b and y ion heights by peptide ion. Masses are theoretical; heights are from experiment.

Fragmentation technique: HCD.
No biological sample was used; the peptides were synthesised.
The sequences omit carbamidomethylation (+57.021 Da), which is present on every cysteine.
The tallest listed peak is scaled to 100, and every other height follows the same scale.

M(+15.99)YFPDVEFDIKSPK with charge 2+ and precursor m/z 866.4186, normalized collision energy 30
- peak 147.113 3 <y1>
- peak 244.166 8 <y2>
- peak 311.106 60 <b2>
- peak 331.198 12 <y3>
- peak 458.174 86 <b3>
- peak 459.293 4 <y4>
- peak 572.377 7 <y5>
- peak 637.835 22 <y11 2+>
- peak 687.404 3 <y6>
- peak 711.369 25 <y12 2+>
- peak 769.323 3 <b6>
- peak 963.515 14 <y8>
- peak 1062.583 7 <y9>
- peak 1177.610 9 <y10>
- peak 1274.663 100 <y11>
- peak 1421.731 9 <y12>

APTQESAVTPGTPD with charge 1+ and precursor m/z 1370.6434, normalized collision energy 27
- peak 231.098 5 <y2>
- peak 270.145 1 <b3>
- peak 398.203 3 <b4>
- peak 486.219 24 <y5>
- peak 527.246 9 <b5>
- peak 587.267 33 <y6>
- peak 614.278 13 <b6>
- peak 685.315 21 <b7>
- peak 686.336 2 <y7>
- peak 757.373 2 <y8>
- peak 784.384 67 <b8>
- peak 844.405 3 <y9>
- peak 885.431 100 <b9>
- peak 973.447 1 <y10>
- peak 982.484 4 <b10>
- peak 1039.505 6 <b11>
- peak 1101.506 1 <y11>
- peak 1140.553 50 <b12>
- peak 1237.606 1 <b13>

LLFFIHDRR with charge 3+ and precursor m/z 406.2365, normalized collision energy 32
- peak 166.114 3 <y2 2+>
- peak 175.119 39 <y1>
- peak 223.627 1 <y3 2+>
- peak 227.175 13 <b2>
- peak 292.157 9 <y4 2+>
- peak 331.220 33 <y2>
- peak 348.699 11 <y5 2+>
- peak 422.233 23 <y6 2+>
- peak 446.247 3 <y3>
- peak 495.767 100 <y7 2+>
- peak 521.312 2 <b4>
- peak 521.795 1 <b8 2+>
- peak 552.309 39 <y8 2+>
- peak 583.306 6 <y4>
- peak 696.390 1 <y5>

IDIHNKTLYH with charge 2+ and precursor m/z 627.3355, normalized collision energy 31
- peak 156.077 100 <y1>
- peak 229.118 8 <b2>
- peak 319.140 20 <y2>
- peak 388.208 1 <y6 2+>
- peak 432.224 4 <y3>
- peak 456.738 46 <y7 2+>
- peak 468.269 1 <b8 2+>
- peak 479.261 12 <b4>
- peak 513.280 53 <y8 2+>
- peak 533.272 5 <y4>
- peak 570.793 19 <y9 2+>
- peak 593.304 8 <b5>
- peak 661.367 7 <y5>
- peak 721.399 5 <b6>
- peak 775.410 22 <y6>
- peak 822.447 4 <b7>
- peak 912.469 15 <y7>
- peak 935.531 9 <b8>
- peak 1098.594 20 <b9>
- peak 1140.580 2 <y9>

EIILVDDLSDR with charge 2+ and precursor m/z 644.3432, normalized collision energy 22
- peak 175.119 2 <y1>
- peak 243.134 48 <b2>
- peak 290.146 4 <y2>
- peak 356.218 45 <b3>
- peak 377.178 11 <y3>
- peak 410.196 2 <y7 2+>
- peak 466.738 9 <y8 2+>
- peak 469.302 27 <b4>
- peak 490.262 6 <y4>
- peak 523.280 33 <y9 2+>
- peak 568.370 17 <b5>
- peak 579.822 4 <y10 2+>
- peak 605.289 13 <y5>
- peak 683.397 2 <b6>
- peak 720.316 100 <y6>
- peak 798.424 2 <b7>
- peak 819.384 88 <y7>
- peak 911.508 2 <b8>
- peak 932.468 66 <y8>
- peak 998.540 1 <b9>
- peak 1045.552 38 <y9>
- peak 1158.636 7 <y10>